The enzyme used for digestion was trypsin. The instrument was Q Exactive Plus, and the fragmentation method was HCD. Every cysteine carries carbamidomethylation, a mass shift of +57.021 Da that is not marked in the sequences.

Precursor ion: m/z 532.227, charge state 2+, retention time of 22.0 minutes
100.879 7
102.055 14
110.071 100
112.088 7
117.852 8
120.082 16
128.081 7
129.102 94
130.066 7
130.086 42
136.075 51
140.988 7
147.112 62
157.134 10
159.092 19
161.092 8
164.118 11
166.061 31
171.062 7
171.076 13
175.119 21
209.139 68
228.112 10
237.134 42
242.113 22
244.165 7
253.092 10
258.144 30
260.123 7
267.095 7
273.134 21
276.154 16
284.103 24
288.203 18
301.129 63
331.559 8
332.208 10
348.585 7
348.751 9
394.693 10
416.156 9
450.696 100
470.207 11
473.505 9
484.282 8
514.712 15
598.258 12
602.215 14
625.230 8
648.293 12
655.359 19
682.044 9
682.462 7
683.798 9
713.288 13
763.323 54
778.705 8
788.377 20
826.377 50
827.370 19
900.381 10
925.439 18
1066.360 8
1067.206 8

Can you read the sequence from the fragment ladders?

The precursor has m/z 532.227 and charge 2+, which gives a neutral mass of 1062.439 Da.

y series, read from the C-terminus, beginning at water plus a proton (19.018):
y1 147.112: +128.094 = K
y2 276.154: +129.042 = E
y ion 648.293: +372.139 = a mass that would fit W + W
y ion 763.323: +115.030 = D
y ion 900.381: +137.058 = H
Last y ion to MH+: 163.07 = Y

From the N-terminus, the b series, with one proton (1.007) as its origin:
b2 301.129: +300.122 = possibly H + Y, or N + W (order not shown)
b3 416.156: +115.027 = D
b5 602.215: +186.059 = possibly A + D, or E + G (order not shown)
Last b ion to MH+ minus water: 443.22 = a stretch of undetermined residues

From b 602.215, y 276.154 and the neutral mass: 186.08 = W

What the steps support is YHD<gap 186.059>WEK; they leave the rest open.

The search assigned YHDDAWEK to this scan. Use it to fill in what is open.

186.059 Da is DA, whose residues add up to 186.064.
The whole peptide comes to 1062.441 Da, against 1062.439 measured.

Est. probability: 99%
Assignments: Imm-E at 102.055, Imm-H at 110.071, y1-18 at 129.102, y1-17 at 130.086, Imm-Y at 136.075, y1 at 147.112, Imm-W at 159.092, internal-HD at 253.092, y2-18 at 258.144, a2 at 273.134, y2 at 276.154, b2 at 301.129, b3 at 416.156, y7^2+ at 450.696, b5 at 602.215, y5 at 648.293, y6 at 763.323, y7 at 900.381